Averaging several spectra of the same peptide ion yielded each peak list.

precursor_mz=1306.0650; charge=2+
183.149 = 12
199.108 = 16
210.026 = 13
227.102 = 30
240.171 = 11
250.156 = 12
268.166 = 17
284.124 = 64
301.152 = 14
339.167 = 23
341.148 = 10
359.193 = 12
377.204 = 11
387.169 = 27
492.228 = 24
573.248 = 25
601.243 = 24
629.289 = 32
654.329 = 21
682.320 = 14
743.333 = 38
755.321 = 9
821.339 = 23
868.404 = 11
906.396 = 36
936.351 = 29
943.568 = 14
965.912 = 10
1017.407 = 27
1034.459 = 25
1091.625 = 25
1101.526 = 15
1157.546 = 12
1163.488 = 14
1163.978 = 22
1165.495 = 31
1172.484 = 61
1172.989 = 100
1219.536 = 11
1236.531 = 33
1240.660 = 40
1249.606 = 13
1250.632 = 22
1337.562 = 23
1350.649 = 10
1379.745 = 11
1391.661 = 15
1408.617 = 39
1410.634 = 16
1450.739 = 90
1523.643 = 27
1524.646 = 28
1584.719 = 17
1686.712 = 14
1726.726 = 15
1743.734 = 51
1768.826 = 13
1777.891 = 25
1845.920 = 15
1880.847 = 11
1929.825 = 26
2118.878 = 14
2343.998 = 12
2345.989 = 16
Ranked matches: {"GPIPEGMWGYDATAMQYNHDETK": "99%"}
PTMs: none; Formula: C114H163N29O38S2; Calculated monoisotopic mass: 2610.1155 Da; Bonds covered: 14 of 22; Protein: Probable D,D-dipeptide-binding periplasmic protein DdpA (ddpA, P76128); Residues: 321-343; Stretches of unproven order: G1-I3, P4-M7, A12-T13, E21-K23
Peak assignments:
  199.108 internal-PE-CO
  227.102 internal-PE
  240.171 a3+
  250.156 b3-H2O+
  268.166 b3+
  284.124 internal-PEG
  359.193 y3-H2O+
  377.204 y3+
  492.228 y4+
  601.243 internal-PEGMW
  629.289 y5+
  654.329 a7+
  682.320 b7+
  743.333 y6+
  868.404 b8+
  906.396 y7+
  1034.459 y8+
  1163.488 y20-H2O++
  1163.978 y20-NH3++
  1165.495 y9+
  1172.484 y20++
  1172.989 y20++ isotope
  1236.531 y10+
  1408.617 y12+
  1523.643 y13+
  1524.646 y13+ isotope
  1686.712 y14+
  1743.734 y15+
  1929.825 y16+

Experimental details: The biological source of the sample is Escherichia coli. Ion dissociation was performed by HCD.